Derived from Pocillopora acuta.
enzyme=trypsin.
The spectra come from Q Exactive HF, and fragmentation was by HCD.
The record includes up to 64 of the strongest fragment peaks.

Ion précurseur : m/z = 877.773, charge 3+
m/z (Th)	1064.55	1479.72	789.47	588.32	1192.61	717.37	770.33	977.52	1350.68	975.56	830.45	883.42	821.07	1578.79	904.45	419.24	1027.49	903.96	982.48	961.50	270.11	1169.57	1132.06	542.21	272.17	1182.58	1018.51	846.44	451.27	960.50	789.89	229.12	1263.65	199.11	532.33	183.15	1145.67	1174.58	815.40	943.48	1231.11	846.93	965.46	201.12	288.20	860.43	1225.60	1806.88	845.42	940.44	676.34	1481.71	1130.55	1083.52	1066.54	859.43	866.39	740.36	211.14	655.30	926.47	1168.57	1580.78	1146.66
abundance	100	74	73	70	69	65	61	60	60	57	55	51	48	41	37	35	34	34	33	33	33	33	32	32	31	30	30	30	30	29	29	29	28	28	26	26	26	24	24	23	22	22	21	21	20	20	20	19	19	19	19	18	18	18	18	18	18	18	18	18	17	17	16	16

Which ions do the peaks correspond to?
[(288.20, "y2"), (451.27, "y3"), (588.32, "y4"), (717.37, "y5"), (830.45, "y6"), (977.52, "y7"), (1064.55, "y8"), (1192.61, "y9"), (1263.65, "y10"), (1350.68, "y11"), (1479.72, "y12"), (740.36, "y12++"), (1578.79, "y13"), (789.89, "y13++"), (846.44, "y14++"), (1806.88, "y15"), (903.96, "y15++"), (960.50, "y16++"), (1132.06, "y19++"), (1182.58, "y20++"), (1231.11, "y21++"), (821.07, "y21+++"), (940.44, "b9"), (199.11, "int(PT)"), (201.12, "int(DI-CO)"), (229.12, "int(DI)"), (655.30, "int(PTNNDI)")]

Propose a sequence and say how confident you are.
1. VAPTNNDIDIVESAQSFLEHYIR: 99%